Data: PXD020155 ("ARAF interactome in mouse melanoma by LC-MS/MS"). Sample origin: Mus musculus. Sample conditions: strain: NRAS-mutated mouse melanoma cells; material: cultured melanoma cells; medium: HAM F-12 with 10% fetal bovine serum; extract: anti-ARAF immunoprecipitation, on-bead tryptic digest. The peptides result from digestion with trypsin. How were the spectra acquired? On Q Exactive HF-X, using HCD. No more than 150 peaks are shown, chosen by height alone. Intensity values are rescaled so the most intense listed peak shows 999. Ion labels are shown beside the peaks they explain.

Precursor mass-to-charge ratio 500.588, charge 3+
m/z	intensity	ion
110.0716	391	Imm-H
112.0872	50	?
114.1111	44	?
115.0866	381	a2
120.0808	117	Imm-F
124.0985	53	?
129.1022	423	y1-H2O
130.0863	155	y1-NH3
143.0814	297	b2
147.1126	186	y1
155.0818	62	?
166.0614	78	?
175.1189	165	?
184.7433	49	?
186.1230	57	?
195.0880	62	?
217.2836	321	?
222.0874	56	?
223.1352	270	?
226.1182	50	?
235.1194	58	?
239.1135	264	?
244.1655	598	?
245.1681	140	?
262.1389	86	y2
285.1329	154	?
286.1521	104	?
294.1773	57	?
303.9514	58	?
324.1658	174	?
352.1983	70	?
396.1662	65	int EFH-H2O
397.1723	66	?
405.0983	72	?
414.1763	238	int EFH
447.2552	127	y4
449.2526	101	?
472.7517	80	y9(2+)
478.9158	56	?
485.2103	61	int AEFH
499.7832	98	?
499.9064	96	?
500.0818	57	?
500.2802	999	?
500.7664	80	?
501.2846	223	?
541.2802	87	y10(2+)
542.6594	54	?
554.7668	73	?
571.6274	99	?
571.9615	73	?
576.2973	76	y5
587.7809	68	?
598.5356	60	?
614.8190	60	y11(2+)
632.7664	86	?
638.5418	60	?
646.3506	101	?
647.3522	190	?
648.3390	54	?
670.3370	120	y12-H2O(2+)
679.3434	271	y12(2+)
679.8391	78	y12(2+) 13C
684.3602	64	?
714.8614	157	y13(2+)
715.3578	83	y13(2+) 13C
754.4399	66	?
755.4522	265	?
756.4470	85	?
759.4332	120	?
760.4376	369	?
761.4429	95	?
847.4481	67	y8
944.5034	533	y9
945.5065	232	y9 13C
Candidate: AAEFHPGLTEGKDK
Posterior probability: 0.99
Modified residues: none | Chemical formula: C66H102N18O22 | Calculated monoisotopic mass: 1498.7416 Da | Explained intensity: 39% | Bond coverage: 10 of 13